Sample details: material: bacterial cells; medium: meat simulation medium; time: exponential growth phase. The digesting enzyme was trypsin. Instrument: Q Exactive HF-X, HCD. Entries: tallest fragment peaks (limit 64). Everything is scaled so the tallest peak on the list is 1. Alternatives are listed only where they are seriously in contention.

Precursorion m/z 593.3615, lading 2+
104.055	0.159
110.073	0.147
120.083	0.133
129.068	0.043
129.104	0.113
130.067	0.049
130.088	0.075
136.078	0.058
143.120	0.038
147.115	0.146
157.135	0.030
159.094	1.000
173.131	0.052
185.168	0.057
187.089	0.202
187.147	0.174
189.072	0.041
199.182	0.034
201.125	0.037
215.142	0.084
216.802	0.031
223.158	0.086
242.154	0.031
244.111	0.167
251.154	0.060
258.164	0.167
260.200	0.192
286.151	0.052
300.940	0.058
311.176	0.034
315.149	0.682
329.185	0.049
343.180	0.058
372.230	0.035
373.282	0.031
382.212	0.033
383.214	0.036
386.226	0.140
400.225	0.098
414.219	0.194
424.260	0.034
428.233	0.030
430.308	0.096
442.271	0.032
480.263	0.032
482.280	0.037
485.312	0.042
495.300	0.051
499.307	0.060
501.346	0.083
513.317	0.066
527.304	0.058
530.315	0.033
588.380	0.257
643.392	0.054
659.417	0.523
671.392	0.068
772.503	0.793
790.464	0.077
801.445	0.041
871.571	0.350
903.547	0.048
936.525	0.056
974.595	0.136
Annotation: 159.094 -> imm. W; 772.503 -> y8; 315.149 -> b3; 659.417 -> y7; 871.571 -> y9; 588.380 -> y6; 414.219 -> b4; 260.200 -> y2; 244.111 -> int(GW); 147.115 -> y1; 386.226 -> a4; 129.104 -> y1-H2O; 430.308 -> y4; 501.346 -> y5; 130.088 -> y1-NH3; 499.307 -> a5; 527.304 -> b5; 343.180 -> int(GWV); 329.185 -> int(SAGI); 129.068 -> b2; 373.282 -> y3; 242.154 -> int(AGI)
Putative peptide: AGWVLASAGILK
Posterior probability: 0.99
PTMs: none
Matched intensity: 65%
Bond coverage: 10 of 11
Observed mass: 1184.708 Da
Residues whose order the peaks leave open: A1-G2